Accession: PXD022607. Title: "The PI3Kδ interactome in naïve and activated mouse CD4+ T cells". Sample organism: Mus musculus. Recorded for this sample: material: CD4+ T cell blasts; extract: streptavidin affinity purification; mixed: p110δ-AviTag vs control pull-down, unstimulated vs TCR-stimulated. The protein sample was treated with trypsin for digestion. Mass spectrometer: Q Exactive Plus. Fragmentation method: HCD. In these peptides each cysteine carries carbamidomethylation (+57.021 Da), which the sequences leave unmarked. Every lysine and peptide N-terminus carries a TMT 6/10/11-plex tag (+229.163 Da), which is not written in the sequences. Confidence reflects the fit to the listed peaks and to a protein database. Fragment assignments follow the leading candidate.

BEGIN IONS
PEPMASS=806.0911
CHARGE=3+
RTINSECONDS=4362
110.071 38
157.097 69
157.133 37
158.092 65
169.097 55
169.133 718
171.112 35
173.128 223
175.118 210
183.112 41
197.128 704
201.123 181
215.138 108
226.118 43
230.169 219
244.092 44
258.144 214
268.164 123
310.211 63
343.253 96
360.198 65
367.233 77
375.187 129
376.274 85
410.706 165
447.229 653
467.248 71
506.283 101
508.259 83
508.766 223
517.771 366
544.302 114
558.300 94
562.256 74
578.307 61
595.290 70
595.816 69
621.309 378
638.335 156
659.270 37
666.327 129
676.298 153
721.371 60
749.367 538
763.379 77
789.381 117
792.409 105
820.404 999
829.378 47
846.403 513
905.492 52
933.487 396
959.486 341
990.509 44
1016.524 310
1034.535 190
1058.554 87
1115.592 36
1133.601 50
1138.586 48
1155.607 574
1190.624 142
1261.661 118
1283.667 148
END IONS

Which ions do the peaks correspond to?
* 175.12 = y1
* 360.20 = y4
* 447.23 = y5
* 562.26 = y6
* 676.30 = y7
* 789.38 = y8
* 846.40 = y9
* 959.49 = y10
* 1058.55 = y11
* 1155.61 = y12
* 578.31 = y12(2+)
* 1283.67 = y14
* 343.25 = b1
* 506.28 = b2
* 621.31 = b3
* 749.37 = b4
* 820.40 = b5
* 933.49 = b6
* 1034.54 = b7
* 1133.60 = b8
* 1190.62 = b9
* 1261.66 = b10
* 158.09 = y1-NH3
* 659.27 = y7-NH3
* 829.38 = y9-NH3
* 1138.59 = y12-NH3
* 1016.52 = b7-H2O
* 1115.59 = b8-H2O
* 721.37 = a4
* 792.41 = a5
* 905.49 = a6
* 157.10 = internal VG
* 169.10 = internal AP
* 169.13 = internal PV-CO
* 171.11 = internal IG
* 173.13 = internal TV-CO
* 183.11 = internal TV-H2O
* 197.13 = internal PV
* 201.12 = internal TV
* 215.14 = internal IT
* 226.12 = internal GAP
* 244.09 = internal DQ
* 258.14 = internal TVG
* 268.16 = internal APV
* 310.21 = internal PVI
* 367.23 = internal PVIG
* 230.17 = cleaved tag

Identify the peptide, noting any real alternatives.
IM[Dioxidation]DQAITVGAPVIGLNDSGGAR (confidence 0.90)